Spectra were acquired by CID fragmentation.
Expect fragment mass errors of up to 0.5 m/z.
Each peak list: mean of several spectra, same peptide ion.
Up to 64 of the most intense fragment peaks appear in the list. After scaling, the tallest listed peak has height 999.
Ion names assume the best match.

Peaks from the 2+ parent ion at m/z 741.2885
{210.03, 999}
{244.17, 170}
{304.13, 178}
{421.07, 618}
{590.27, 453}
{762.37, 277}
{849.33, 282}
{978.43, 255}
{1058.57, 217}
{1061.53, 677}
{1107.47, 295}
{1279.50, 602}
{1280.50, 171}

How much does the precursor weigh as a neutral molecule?
1480.562 Da; that is (m/z − 1.00728) times 2.

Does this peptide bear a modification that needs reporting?
No, nothing to report.

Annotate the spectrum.
244.17 (y2), 590.27 (y6), 762.37 (y8), 849.33 (y9), 978.43 (y10), 1107.47 (y11), 1279.50 (y13), 1280.50 (y13 iso1)

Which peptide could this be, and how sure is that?
* AMGDEESGDSDGSPK 0.99

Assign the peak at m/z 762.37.
Identity of m/z 762.37: y8 - the last 8 residues (GDSDGSPK), charge 1+.

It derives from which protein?
Disks large-associated protein 3 (Dlgap3, P97838), residues 398 to 412.